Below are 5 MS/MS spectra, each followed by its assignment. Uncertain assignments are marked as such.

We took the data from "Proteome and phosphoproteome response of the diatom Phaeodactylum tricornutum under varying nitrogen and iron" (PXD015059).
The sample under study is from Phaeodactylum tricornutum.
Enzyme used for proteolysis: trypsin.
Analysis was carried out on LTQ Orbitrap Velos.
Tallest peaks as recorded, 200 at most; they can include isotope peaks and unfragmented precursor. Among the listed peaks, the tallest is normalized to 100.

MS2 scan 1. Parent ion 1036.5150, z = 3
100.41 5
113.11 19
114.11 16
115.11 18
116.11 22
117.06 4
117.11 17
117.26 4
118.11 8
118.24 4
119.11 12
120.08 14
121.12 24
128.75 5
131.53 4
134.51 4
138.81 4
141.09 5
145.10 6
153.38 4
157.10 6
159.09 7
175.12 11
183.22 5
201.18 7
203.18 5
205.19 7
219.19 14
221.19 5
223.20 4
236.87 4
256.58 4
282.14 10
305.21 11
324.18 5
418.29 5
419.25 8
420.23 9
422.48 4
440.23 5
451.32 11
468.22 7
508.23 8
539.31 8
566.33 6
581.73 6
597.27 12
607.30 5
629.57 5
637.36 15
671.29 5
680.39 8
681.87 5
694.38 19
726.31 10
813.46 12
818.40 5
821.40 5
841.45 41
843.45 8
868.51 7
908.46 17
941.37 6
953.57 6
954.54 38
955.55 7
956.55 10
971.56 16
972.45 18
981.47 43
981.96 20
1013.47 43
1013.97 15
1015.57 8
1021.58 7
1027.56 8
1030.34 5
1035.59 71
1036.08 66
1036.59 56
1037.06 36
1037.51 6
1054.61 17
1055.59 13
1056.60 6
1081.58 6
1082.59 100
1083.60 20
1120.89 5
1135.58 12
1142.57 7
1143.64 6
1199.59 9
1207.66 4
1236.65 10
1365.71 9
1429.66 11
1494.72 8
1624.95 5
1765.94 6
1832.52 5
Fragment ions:
* 175.12 = y1 +R
* 508.23 = y3 +WM[+15.9949]
* 671.29 = y4 +Y
* 972.45 = y7 +STL
* 1142.57 = y9 +GI
* 1199.59 = y10 +G
* 1429.66 = y12 +ET
* 1013.47 = y17 2+
* 419.25 = b1 +[+304.2054]-N
* 566.33 = b2 +F
* 637.36 = b3 +A
* 694.38 = b4 +G
* 841.45 = b5 +F
* 954.54 = b6 +L
* 1082.59 = b7 +Q
* 607.30 = y4-CH4SO
* 908.46 = y7-CH4SO
* 1135.58 = y10-CH4SO
* 1494.72 = y13-CH4SO
* 981.47 = y17-CH4SO 2+
* 813.46 = a5
* 282.14 = internal-PPS
* 597.27 = internal-PPSWE
* 726.31 = internal-PPSWEE
* 159.09 = imm W
* 113.11 = tag reporter
* 114.11 = tag reporter
* 115.11 = tag reporter
* 116.11 = tag reporter
* 117.11 = tag reporter
* 118.11 = tag reporter
* 119.11 = tag reporter
* 121.12 = tag reporter
* 1013.97 = y17 2+ iso1
* 1083.60 = b7 iso1
Possible peptides: {"[+304.2054]-NFAGFLQPPSWEETGGISTLYWM[+15.9949]R": "99%"}
Mods: an iTRAQ 8-plex tag on the N-terminus and oxidation on M23
Explained intensity: 50%
Stretches of unproven order: P8-E12, E13-T14, G16-I17, S18-L20, W22-M23

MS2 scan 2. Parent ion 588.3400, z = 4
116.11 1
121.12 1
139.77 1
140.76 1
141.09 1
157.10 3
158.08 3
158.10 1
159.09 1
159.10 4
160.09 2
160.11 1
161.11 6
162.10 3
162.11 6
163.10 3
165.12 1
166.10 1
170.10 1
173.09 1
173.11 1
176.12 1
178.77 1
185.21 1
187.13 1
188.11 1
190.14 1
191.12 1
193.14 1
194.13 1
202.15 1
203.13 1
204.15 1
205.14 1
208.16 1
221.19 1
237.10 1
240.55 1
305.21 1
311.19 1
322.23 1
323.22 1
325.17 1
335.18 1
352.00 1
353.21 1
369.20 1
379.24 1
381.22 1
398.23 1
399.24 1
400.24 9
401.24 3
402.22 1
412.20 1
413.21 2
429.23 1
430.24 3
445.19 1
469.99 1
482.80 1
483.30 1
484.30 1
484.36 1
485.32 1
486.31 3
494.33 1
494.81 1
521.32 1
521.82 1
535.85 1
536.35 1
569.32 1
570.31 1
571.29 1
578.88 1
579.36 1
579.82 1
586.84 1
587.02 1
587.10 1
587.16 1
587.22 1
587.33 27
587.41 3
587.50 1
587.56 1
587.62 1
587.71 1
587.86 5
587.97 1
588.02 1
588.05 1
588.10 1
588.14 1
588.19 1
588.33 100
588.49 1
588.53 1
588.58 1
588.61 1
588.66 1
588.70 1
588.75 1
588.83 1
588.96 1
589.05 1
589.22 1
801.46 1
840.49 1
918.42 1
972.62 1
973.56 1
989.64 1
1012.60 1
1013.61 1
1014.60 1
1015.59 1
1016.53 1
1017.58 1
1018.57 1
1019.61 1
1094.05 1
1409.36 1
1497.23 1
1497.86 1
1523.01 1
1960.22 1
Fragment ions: -
Possible peptides: unknown

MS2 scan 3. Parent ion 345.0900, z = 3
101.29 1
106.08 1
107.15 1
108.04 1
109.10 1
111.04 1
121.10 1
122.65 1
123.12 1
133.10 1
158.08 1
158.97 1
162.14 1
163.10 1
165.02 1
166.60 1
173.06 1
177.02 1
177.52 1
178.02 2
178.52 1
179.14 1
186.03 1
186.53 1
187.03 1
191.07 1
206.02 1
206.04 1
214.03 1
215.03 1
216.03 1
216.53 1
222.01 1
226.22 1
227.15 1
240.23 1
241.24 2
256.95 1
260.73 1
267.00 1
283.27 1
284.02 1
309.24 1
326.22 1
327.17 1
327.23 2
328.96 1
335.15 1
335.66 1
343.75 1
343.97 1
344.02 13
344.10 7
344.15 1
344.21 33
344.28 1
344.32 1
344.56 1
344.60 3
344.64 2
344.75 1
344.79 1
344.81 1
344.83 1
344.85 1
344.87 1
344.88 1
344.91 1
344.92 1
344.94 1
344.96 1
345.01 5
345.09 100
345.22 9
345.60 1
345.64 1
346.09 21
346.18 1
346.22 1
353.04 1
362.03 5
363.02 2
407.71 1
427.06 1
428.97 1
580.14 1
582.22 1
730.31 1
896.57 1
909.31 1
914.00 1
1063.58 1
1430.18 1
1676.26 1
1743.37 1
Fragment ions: -
Possible peptides: not identified

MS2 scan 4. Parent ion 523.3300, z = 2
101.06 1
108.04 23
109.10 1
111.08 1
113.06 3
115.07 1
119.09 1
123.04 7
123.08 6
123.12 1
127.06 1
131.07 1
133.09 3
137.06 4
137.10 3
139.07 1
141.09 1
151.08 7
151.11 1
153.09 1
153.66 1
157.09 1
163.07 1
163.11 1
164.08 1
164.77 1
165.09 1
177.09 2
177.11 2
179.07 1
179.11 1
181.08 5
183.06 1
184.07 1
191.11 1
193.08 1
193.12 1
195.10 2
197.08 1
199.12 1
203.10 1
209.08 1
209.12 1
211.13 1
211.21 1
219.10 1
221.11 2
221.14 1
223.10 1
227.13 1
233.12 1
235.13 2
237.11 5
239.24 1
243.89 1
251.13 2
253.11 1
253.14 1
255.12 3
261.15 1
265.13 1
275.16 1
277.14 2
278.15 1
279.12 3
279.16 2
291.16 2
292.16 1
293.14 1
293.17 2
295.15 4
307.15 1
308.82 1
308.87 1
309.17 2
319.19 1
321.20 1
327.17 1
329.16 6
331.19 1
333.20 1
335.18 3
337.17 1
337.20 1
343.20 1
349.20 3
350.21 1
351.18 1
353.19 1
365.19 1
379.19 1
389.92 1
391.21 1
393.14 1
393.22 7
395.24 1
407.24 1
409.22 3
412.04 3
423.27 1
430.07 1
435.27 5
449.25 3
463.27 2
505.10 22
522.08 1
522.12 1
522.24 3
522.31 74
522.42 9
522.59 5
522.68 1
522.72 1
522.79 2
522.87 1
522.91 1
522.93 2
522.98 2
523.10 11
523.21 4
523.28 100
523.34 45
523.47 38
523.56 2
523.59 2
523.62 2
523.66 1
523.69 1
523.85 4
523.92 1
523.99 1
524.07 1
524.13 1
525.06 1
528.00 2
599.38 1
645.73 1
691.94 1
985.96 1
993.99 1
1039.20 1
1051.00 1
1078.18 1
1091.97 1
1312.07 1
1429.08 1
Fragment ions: -
Possible peptides: no peptide assigned

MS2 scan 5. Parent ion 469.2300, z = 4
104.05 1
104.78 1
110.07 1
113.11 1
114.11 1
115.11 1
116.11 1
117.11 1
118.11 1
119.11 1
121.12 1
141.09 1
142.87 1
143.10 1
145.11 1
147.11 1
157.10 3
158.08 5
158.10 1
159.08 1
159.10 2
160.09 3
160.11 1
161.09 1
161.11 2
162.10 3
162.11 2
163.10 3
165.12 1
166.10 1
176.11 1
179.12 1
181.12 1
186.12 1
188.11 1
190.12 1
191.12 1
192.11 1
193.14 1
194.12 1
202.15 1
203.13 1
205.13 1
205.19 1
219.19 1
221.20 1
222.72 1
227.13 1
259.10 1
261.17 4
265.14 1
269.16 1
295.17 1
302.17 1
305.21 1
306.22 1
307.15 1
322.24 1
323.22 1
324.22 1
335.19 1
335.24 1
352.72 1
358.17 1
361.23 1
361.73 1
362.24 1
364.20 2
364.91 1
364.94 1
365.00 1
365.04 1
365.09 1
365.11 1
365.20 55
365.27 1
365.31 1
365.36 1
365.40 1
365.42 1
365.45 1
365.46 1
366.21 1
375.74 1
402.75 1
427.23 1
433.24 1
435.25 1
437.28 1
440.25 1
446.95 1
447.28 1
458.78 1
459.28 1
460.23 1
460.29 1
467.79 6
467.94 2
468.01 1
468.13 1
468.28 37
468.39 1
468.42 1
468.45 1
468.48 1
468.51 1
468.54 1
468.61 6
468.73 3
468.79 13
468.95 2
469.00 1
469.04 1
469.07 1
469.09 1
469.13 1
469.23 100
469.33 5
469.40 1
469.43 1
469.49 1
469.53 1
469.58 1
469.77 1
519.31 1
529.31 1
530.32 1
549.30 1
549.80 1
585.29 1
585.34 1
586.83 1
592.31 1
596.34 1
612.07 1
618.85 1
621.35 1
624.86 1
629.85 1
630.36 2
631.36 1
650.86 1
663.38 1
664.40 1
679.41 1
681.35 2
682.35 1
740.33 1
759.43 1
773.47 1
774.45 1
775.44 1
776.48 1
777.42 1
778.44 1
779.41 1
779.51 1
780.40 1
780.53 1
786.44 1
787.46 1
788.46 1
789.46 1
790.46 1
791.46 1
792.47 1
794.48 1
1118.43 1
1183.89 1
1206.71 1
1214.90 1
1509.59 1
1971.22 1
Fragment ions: -
Possible peptides: unassigned